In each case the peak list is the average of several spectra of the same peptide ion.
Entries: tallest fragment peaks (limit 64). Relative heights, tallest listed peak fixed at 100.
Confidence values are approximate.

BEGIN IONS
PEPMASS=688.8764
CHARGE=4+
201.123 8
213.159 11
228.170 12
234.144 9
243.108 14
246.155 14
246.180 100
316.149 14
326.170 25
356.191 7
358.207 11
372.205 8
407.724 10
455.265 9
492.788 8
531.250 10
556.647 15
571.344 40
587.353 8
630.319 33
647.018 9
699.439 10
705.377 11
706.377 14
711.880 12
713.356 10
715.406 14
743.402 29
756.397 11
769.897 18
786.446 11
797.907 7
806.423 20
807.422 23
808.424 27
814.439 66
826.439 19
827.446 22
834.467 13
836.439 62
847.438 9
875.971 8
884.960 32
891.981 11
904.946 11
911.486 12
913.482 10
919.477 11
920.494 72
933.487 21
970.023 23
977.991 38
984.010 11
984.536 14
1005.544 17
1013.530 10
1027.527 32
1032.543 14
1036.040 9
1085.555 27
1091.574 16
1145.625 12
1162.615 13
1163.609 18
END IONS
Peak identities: y2 246.18 | y5 571.34 | y6 699.44 | y9 2+ 492.79 | y15 2+ 834.47 | y15 3+ 556.65 | y16 2+ 891.98 | y17 2+ 920.49 | y18 2+ 970.02 | y18 3+ 647.02 | y19 2+ 1005.54 | b5 531.25 | b6 630.32 | b7 743.40 | b7 2+ 372.21 | b8 814.44 | b8 2+ 407.72 | b11 1085.56 | b14 2+ 706.38 | b16 2+ 827.45 | b17 2+ 884.96 | b19 2+ 977.99 | b20 2+ 1027.53 | b21 2+ 1091.57 | b24 3+ 836.44 | y2-H2O 228.17 | y17-H2O 2+ 911.49 | a7 715.41 | a8 786.45 | int VL 213.16 | int PLD 326.17
Best candidate: STRGEVLAVGN[Deamidated]GRILEN[Deamidated]GEVKPLDVK, probability 0.99
Modifications: deamidation on N11 and deamidation on N17 | Theoretical neutral mass: 2751.4767 Da | Explained intensity: 65% | Protein: Co-chaperonin GroES (groES, P0A6F9) | Position in protein: 35-60

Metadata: Species: Escherichia coli. Fragmentation | HCD.